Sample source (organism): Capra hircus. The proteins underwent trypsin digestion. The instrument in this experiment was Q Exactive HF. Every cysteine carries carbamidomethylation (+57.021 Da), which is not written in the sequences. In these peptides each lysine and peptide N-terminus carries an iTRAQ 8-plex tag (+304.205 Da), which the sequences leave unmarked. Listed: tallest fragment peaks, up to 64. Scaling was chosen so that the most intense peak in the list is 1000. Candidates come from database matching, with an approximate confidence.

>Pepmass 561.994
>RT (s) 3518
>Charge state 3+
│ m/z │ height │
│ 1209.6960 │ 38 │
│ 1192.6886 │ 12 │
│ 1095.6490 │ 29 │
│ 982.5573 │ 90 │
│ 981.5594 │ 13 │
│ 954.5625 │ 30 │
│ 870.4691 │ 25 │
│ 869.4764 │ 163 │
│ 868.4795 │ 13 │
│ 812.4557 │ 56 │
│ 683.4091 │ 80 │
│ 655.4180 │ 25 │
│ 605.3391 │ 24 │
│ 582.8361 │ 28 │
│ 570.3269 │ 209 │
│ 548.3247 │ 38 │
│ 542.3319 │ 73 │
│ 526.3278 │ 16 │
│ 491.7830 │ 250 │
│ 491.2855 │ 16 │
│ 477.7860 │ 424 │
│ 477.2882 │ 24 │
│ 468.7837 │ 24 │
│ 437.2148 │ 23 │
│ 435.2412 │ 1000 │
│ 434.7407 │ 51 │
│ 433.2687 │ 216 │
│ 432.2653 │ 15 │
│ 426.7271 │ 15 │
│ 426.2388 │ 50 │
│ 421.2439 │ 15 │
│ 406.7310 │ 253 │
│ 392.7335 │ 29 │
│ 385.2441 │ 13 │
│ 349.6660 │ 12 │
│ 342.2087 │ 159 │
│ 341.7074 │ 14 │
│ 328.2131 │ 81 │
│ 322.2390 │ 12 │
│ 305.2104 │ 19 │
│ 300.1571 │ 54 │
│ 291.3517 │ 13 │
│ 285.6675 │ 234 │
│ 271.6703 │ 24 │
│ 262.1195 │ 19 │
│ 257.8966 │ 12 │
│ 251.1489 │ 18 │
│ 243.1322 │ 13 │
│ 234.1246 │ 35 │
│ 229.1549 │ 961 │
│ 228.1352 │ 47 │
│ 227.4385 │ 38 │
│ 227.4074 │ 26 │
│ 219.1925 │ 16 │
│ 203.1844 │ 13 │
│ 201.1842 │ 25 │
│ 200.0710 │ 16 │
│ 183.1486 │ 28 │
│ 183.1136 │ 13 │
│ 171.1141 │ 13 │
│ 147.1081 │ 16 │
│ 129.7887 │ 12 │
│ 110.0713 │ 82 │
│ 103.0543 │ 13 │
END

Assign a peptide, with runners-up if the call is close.
QHLEGILNFVPL
Probability correct: 0.99

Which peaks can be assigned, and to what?
110.0713,imm(H)
171.1141,int. GI
228.1352,int. LN
229.1549,y2
234.1246,int. NF-CO
243.1322,int. LE
251.1489,int. HL
262.1195,int. NF
285.6675,b2²⁺
305.2104,whole tag
342.2087,b3²⁺
406.7310,b4²⁺
426.2388,b5-H2O²⁺
426.7271,b5-NH3²⁺
433.2687,b1
435.2412,b5²⁺
437.2148,int. HLEG
491.7830,b6²⁺
542.3319,a2
548.3247,b7²⁺
570.3269,b2
605.3391,b8²⁺
655.4180,a3
683.4091,b3
812.4557,b4
869.4764,b5
954.5625,a6
982.5573,b6
1095.6490,b7
1209.6960,b8

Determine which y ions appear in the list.
y2.

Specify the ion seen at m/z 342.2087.
Assignment for m/z 342.2087: b3²⁺, i.e. the first 3 residues (QHL), charge 2+.

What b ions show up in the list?
b1, b2, b3, b4, b5, b6, b7 and b8.

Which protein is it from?
Complement C2 (A0A8C2S5U1), residues 738 to 749; the same sequence is also encoded elsewhere (other genes: 4).